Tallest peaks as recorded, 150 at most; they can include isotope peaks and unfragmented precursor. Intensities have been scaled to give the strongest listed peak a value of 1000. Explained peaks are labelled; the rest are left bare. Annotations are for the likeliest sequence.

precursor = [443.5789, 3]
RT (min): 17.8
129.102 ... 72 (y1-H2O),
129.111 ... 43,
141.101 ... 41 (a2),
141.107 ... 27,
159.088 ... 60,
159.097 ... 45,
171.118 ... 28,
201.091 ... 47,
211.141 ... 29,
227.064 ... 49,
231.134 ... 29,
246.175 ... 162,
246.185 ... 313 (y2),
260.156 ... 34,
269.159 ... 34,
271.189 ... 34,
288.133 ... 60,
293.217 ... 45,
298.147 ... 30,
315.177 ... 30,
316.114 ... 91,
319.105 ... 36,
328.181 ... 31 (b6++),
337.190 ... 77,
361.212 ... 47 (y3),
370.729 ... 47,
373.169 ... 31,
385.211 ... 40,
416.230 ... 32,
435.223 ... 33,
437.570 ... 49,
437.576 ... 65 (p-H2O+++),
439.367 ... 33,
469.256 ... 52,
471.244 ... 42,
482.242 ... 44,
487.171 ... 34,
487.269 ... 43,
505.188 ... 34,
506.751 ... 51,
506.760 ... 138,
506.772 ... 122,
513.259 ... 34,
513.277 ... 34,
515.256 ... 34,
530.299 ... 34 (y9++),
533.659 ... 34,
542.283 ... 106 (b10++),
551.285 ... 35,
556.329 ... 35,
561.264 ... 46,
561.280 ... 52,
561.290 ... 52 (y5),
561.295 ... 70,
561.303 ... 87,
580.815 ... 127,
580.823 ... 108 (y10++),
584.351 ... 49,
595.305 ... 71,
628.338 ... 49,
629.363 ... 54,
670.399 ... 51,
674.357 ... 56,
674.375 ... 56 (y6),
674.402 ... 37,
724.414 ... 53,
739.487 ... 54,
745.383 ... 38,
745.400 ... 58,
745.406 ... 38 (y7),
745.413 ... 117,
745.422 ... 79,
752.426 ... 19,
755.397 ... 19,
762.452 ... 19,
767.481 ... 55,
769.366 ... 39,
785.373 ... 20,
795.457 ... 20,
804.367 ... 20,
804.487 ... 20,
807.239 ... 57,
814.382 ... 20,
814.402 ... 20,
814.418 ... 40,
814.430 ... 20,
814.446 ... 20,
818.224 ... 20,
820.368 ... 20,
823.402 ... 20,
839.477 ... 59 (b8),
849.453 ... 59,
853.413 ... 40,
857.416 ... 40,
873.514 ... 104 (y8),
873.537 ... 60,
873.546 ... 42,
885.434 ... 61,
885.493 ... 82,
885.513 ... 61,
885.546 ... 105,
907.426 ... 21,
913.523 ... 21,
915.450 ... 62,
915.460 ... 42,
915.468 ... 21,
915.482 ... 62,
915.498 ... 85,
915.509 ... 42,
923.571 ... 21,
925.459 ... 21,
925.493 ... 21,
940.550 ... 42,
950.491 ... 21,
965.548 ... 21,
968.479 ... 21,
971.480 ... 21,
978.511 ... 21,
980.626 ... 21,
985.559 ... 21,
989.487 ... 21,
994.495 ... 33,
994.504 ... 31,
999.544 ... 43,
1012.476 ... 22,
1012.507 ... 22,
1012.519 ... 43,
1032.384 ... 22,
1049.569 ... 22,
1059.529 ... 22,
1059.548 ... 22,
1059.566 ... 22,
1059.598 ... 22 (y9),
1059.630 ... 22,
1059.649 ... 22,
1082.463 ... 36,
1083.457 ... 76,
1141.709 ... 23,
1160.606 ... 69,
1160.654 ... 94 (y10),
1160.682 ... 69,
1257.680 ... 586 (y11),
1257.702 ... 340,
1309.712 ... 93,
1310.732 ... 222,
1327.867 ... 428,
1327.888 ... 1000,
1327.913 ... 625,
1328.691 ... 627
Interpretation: APTWKALAEDVK
Assignment confidence: firm
Chemical formula: C61H97N15O18; Calculated monoisotopic mass: 1327.7136 Da; Mass error: +1.0 ppm; Bond coverage: 10 of 11; From protein: Sulfhydryl oxidase 1 (QSOX1, O00391); Location: 77-88; Organism: Homo sapiens; Measured neutral mass: 1327.715 Da

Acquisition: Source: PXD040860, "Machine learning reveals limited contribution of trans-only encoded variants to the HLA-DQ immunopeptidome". The sample material stems from Homo sapiens. The sample: run type: fraction series; strain: IHW09023; material: HLA-homozygous B lymphoblastoid cells; medium: RPMI with 15% fetal bovine serum and sodium pyruvate; extract: HLA-DQ-bound peptides (SPVL3 antibody affinity eluate); fraction: RP-HPLC fraction 21. Keep in mind that nobody digested this sample with a protease before measuring it. Recorded on TripleTOF 5600.